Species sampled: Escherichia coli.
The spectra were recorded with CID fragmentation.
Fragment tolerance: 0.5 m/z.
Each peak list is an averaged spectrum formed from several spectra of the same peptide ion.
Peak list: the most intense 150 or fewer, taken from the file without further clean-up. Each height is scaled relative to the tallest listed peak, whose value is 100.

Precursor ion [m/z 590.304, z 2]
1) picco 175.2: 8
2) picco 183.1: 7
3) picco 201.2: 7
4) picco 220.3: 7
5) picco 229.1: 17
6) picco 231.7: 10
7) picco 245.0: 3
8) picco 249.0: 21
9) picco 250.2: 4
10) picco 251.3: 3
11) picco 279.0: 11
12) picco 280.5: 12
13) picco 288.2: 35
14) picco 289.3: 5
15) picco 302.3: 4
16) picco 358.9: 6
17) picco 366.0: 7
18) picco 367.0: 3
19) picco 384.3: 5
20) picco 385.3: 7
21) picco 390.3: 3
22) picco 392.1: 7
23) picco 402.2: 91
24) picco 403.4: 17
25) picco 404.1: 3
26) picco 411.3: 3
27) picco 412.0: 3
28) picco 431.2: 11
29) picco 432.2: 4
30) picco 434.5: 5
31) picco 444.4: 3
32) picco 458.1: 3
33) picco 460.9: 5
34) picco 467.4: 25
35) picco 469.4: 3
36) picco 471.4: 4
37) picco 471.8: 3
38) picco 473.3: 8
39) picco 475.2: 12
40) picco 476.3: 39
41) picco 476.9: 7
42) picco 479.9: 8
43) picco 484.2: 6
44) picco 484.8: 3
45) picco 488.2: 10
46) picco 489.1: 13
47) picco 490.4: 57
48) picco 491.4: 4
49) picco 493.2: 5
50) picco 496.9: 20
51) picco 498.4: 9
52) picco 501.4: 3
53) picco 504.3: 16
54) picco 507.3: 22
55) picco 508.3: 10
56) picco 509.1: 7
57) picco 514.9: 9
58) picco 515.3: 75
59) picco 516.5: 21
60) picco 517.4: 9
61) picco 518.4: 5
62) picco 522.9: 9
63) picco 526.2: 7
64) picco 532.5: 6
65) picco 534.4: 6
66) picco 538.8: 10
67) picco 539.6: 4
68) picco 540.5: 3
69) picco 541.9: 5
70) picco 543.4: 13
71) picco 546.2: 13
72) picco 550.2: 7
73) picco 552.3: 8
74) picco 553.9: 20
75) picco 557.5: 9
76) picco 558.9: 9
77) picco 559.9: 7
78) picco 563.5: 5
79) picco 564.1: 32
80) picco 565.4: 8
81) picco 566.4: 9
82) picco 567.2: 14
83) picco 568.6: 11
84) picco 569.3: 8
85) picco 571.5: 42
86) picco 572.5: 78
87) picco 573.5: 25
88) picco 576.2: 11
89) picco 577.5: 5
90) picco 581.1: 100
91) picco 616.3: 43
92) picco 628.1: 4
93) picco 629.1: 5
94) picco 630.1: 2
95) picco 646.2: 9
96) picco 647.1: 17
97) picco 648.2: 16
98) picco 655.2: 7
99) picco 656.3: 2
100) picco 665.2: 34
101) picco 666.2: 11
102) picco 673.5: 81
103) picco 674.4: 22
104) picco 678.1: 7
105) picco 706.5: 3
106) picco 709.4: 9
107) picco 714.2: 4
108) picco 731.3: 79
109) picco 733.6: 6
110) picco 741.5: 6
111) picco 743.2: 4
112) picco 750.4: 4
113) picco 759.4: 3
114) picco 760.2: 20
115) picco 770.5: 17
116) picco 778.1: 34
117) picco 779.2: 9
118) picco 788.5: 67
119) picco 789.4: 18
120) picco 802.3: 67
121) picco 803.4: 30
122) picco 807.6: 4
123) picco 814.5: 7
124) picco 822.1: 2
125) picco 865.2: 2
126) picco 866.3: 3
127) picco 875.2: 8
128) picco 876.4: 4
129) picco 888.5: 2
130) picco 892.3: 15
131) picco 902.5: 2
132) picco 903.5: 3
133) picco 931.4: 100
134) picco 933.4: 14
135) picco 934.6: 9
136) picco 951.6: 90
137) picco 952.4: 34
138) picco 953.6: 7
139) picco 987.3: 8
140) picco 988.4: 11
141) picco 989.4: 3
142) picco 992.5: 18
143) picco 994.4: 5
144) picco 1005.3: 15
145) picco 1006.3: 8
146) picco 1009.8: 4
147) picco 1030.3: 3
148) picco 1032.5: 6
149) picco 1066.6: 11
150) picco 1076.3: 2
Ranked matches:
1. LDYDSALNIR, probability 99%
PTMs: none
Molecular formula: C51H82N14O18
From protein: Putative oxidoreductase YgfK (ygfK, Q46811)
Organism: Escherichia coli
Peak identities:
175.2,y1
201.2,a2
229.1,b2
288.2,y2
392.1,b3
402.2,y3
403.4,y3 iso1
476.3,y8(2+)
489.1,b4-18
498.4,y4-17
507.3,b4
508.3,b4 iso1
515.3,y4
569.3,y5-17
576.2,b5-18
581.1,prec-18(2+)
665.2,b6
666.2,b6 iso1
673.5,y6
674.4,y6 iso1
788.5,y7
789.4,y7 iso1
892.3,b8
951.6,y8
952.4,y8 iso1
988.4,b9-17
989.4,b9-17 iso1
1005.3,b9
1006.3,b9 iso1
1066.6,y9